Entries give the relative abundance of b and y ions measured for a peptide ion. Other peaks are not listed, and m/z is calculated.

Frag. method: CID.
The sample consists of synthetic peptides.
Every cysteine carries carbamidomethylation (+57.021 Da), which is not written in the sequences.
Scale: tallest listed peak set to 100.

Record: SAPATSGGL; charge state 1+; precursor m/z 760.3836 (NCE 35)
428.214  3 b5
434.225  6 y5
515.246  3 b6
572.267  4 b7
602.314  100 y7
629.289  6 b8

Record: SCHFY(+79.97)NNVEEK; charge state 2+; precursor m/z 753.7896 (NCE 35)
248.070  1 b2
276.155  18 y2
385.129  11 b3
388.117  3 b5²⁺
405.198  7 y3
504.266  8 y4
532.197  8 b4
551.694  2 b8²⁺
561.729  1 y8²⁺
616.216  3 b9²⁺
618.309  5 y5
630.258  100 y9²⁺
680.737  4 b10²⁺
710.274  4 y10²⁺
732.352  13 y6
775.227  7 b5
889.270  4 b6
975.382  30 y7
1003.313  5 b7
1102.381  19 b8
1122.450  38 y8
1231.424  24 b9
1259.509  8 y9
1360.466  10 b10

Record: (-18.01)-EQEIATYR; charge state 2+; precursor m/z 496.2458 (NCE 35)
175.119  11 y1
240.098  55 b2
338.182  12 y2
369.140  42 b3
439.230  1 y3
440.730  29 y7²⁺
482.225  2 b4
623.351  100 y5
654.309  3 b6
752.394  98 y6
817.373  5 b7

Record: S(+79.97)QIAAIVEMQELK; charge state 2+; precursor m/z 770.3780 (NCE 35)
260.197  4 y2
296.064  6 b2
389.239  10 y3
409.148  30 b3
480.185  19 b4
517.298  15 y4
551.223  10 b5
566.308  80 y10²⁺
622.850  4 y11²⁺
648.339  27 y5
664.307  10 b6
686.879  1 y12²⁺
777.381  27 y6
876.450  100 y7
892.418  4 b8
989.534  70 y8
1023.458  5 b9
1060.571  58 y9
1131.608  51 y10
1151.517  4 b10
1244.692  7 y11
1280.559  3 b11
1393.643  7 b12

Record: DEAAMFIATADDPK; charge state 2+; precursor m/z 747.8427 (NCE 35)
244.166  19 y2
245.077  9 b2
316.114  16 b3
359.193  18 y3
387.151  22 b4
415.716  1 y8²⁺
474.219  21 y4
489.251  2 y9²⁺
518.192  28 b5
545.257  40 y5
554.771  1 y10²⁺
590.289  2 y11²⁺
625.808  5 y12²⁺
646.304  76 y6
665.260  44 b6
690.329  8 y13²⁺
717.341  100 y7
778.344  51 b7
830.425  64 y8
849.381  59 b8
950.429  33 b9
977.494  80 y9
1021.466  14 b10
1108.534  43 y10
1136.493  26 b11
1179.571  15 y11
1250.609  8 y12
1251.520  32 b12
1348.573  3 b13

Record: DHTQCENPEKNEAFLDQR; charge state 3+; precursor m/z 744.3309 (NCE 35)
253.093  16 b2
303.178  68 y2
339.682  4 y5²⁺
354.141  10 b3
375.201  2 y6²⁺
386.140  2 b6²⁺
418.204  10 y3
439.722  4 y7²⁺
443.161  8 b7²⁺
482.199  6 b4
491.688  6 b8²⁺
496.743  4 y8²⁺
531.289  16 y4
556.209  6 b9²⁺
560.791  12 y9²⁺
620.257  6 b10²⁺
625.312  8 y10²⁺
642.230  10 b5
673.839  30 y11²⁺
677.278  12 b11²⁺
678.357  42 y5
730.860  30 y12²⁺
749.394  14 y6
771.273  14 b6
777.318  24 b13²⁺
795.381  8 y13²⁺
850.852  16 b14²⁺
875.397  26 y14²⁺
878.437  22 y7
885.316  34 b7
907.394  18 b15²⁺
939.426  40 y15²⁺
964.908  92 b16²⁺
982.368  8 b8
989.950  100 y16²⁺
992.480  34 y8
1028.937  4 b17²⁺
1111.411  18 b9
1120.575  8 y9
1239.506  6 b10

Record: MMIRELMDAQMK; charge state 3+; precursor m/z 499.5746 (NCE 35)
203.610  1 y3²⁺
263.088  8 b2
331.162  2 b5²⁺
362.162  5 y6²⁺
387.704  8 b6²⁺
406.212  2 y3
453.224  5 b7²⁺
477.249  9 y4
510.737  1 b8²⁺
532.273  1 b4
561.276  9 y9²⁺
592.276  22 y5
617.818  100 y10²⁺
661.316  3 b5
675.805  2 b11²⁺
683.338  73 y11²⁺
723.316  14 y6
774.400  9 b6

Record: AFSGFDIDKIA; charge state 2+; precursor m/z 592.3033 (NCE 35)
203.139  5 y2
219.113  5 b2
306.145  3 b3
331.234  6 y3
363.166  3 b4
411.224  3 y7²⁺
439.735  2 y8²⁺
446.261  9 y4
483.251  5 y9²⁺
491.237  27 b9²⁺
510.235  14 b5
547.779  92 b10²⁺
556.785  12 y10²⁺
559.345  9 y5
625.262  6 b6
674.372  12 y6
738.346  14 b7
821.440  19 y7
853.373  11 b8
878.462  8 y8
965.494  23 y9
981.468  100 b9
1094.552  9 b10

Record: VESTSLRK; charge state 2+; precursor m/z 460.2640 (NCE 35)
147.113  4 y1
229.118  33 b2
252.169  1 y4²⁺
303.214  4 y2
316.150  5 b3
346.208  70 y6²⁺
387.211  3 b7²⁺
410.730  33 y7²⁺
416.298  10 y3
417.198  4 b4
503.330  18 y4
504.230  4 b5
604.378  19 y5
617.314  4 b6
691.410  100 y6
773.415  9 b7
820.452  8 y7

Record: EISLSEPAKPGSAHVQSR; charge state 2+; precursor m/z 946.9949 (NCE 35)
390.210  2 y3
469.744  1 y9²⁺
489.278  2 y4
533.791  2 y10²⁺
569.310  1 y11²⁺
617.836  13 y12²⁺
626.337  5 y5
659.325  1 b6
682.357  1 y13²⁺
697.374  3 y6
725.873  3 y14²⁺
782.416  5 y15²⁺
784.406  2 y7
816.423  2 b16²⁺
825.932  12 y16²⁺
827.415  2 b8
841.427  3 y8
882.474  8 y17²⁺
938.480  100 y9
1066.575  12 y10
1137.612  3 y11
1234.665  51 y12
1363.708  4 y13
1404.712  1 b14
1450.740  6 y14
1503.780  2 b15

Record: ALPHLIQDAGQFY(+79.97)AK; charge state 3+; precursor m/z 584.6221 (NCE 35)
185.128  5 b2
218.150  4 y2
282.181  1 b3
304.628  2 y4²⁺
368.657  8 y5²⁺
387.237  7 b7²⁺
397.168  16 y6²⁺
419.240  2 b4
432.686  16 y7²⁺
444.751  20 b8²⁺
461.180  30 y3
480.269  67 b9²⁺
490.200  12 y8²⁺
508.780  31 b10²⁺
532.324  8 b5
554.229  21 y9²⁺
572.809  83 b11²⁺
608.248  62 y4
610.771  4 y10²⁺
645.408  14 b6
646.343  20 b12²⁺
667.313  2 y11²⁺
735.842  1 y12²⁺
736.307  9 y5
767.858  13 b13²⁺
773.467  9 b7
784.369  100 y13²⁺
793.328  60 y6
803.377  5 b14²⁺
864.365  6 y7
888.494  9 b8
959.531  11 b9
979.392  8 y8
1016.552  5 b10
1144.611  1 b11

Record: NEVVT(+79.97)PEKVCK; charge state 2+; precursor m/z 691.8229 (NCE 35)
244.093  28 b2
307.143  24 y2
343.161  72 b3
380.705  1 y6²⁺
406.212  32 y3
442.230  12 b4
471.212  8 y7²⁺
489.221  3 b8²⁺
520.746  4 y8²⁺
534.307  30 y4
538.755  2 b9²⁺
570.280  49 y9²⁺
618.770  2 b10²⁺
623.244  4 b5
634.801  22 y10²⁺
663.349  12 y5
760.402  100 y6
849.339  9 b7
941.416  36 y7
977.434  13 b8
1040.485  40 y8
1076.502  19 b9
1139.553  13 y9
1236.533  12 b10

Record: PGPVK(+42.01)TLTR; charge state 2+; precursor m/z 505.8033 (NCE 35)
155.081  2 b2
175.119  2 y1
252.134  2 b3
276.167  5 y2
351.203  4 b4
368.224  2 b7²⁺
380.240  1 y6²⁺
389.251  5 y3
418.747  1 b8²⁺
428.766  100 y7²⁺
457.277  18 y8²⁺
490.298  18 y4
521.308  7 b5
622.356  2 b6
660.404  23 y5
735.440  2 b7
759.472  6 y6
836.488  2 b8
856.525  13 y7
913.547  13 y8

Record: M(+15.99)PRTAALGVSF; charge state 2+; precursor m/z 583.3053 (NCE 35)
166.086  3 y1
253.118  47 y2
287.144  3 b5²⁺
352.187  3 y3
401.197  3 b3
407.716  13 b8²⁺
409.208  10 y4
457.250  59 b9²⁺
461.261  1 y9²⁺
500.766  100 b10²⁺
502.244  3 b4
509.788  15 y10²⁺
522.292  15 y5
573.281  9 b5
644.318  14 b6
757.403  32 b7
765.414  1 y8
814.424  21 b8
913.492  99 b9
921.515  1 y9
1000.524  4 b10